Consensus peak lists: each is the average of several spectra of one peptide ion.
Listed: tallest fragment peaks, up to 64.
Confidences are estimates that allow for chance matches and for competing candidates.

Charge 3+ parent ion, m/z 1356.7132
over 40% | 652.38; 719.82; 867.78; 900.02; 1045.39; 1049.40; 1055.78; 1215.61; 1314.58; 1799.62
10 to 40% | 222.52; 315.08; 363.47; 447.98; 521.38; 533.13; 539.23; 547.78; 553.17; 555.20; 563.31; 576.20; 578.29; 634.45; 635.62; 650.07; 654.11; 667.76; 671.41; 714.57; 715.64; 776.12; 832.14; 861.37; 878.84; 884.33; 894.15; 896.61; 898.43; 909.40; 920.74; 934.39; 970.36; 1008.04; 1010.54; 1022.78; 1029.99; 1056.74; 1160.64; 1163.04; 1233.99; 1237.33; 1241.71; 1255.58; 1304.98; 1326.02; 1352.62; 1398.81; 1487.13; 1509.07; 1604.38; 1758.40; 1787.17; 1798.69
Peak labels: 521.38 (b6-H2O) | 539.23 (b6) | 634.45 (b7-H2O) | 652.38 (b7) | 900.02 (y18(2+)) | 1255.58 (b12) | 1352.62 (b13) | 1798.69 (y18)
Proposed sequence: ALPVSALPEVDYPTIQVVTLYPGASPDVMTSAVTAPLER
Confidence: tentative
Alternatives: none

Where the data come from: Sample species: Escherichia coli. Tandem mass spectra were obtained by HCD. Fragment masses are of low resolution, good to about 0.5 m/z.